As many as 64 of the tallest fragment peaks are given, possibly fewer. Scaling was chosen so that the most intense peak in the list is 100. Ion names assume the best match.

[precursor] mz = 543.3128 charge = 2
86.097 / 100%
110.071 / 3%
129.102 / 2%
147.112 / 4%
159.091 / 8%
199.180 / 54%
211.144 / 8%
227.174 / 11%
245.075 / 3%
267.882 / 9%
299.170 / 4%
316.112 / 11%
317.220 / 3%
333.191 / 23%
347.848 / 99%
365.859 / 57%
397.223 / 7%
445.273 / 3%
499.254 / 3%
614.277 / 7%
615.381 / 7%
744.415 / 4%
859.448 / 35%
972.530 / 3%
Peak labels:
m/z 86.10: Imm-L/I
m/z 129.10: y1-H2O
m/z 147.11: y1
m/z 199.18: a2
m/z 227.17: b2
m/z 245.08: internal DE
m/z 299.17: internal AVQ
m/z 316.11: internal DEA
m/z 317.22: y3
m/z 445.27: y4
m/z 615.38: y6
m/z 744.42: y7
m/z 859.45: y8
m/z 972.53: y9
Putative peptide: LLDEAVQAVK
Confidence in the match: 99%
Modified residues: none | Mass error: -1.6 ppm | Intensity explained: 52% | Bond coverage: 7 of 9 | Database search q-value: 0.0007 | Protein match: Vacuolar protein sorting-associated protein 35 (vps35.S, Q5FWV1) | Neutral mass: 1084.611 Da | Order not shown by the fragments: A5-V6, A8-V9

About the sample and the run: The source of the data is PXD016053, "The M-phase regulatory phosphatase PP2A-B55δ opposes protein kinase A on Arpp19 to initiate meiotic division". Species sampled: Xenopus laevis. Digest: trypsin. MS used: Q Exactive Plus.